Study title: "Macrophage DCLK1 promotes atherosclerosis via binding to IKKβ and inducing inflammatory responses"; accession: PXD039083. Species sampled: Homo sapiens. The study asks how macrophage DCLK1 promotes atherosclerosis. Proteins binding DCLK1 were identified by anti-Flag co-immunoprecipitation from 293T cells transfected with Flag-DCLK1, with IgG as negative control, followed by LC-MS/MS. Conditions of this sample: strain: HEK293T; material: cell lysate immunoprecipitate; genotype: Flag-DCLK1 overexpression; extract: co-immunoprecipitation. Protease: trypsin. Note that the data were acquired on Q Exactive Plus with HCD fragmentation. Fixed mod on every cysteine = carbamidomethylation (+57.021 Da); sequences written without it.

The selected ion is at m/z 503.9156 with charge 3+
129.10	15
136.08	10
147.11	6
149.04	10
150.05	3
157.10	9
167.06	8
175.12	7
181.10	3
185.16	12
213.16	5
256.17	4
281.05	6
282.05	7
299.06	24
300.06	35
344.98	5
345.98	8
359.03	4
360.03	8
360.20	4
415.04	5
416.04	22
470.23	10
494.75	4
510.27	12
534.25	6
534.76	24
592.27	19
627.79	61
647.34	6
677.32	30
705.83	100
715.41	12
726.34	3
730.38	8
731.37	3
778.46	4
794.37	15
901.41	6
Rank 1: VGVADEGRTDTAYR
Posterior probability: 0.99
Modifications: none
Formula: C62H100N20O24
Share of listed intensity explained: 56%
Bonds covered: 9 of 13
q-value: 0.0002
Protein match: Alanine--tRNA ligase, mitochondrial (AARS2, Q5JTZ9)
Protein positions: 309-322
Species: Homo sapiens
Residues the ladder does not order: G7-R8, T9-D10, T11-Y13
Assigned peaks:
- y1, 175.12
- y4, 510.27
- y6, 726.34
- y8(2+), 470.23
- y9(2+), 534.76
- y10(2+), 592.27
- y11(2+), 627.79
- y12(2+), 677.32
- y13(2+), 705.83
- b2, 157.10
- b3, 256.17
- a2, 129.10
- Y immonium, 136.08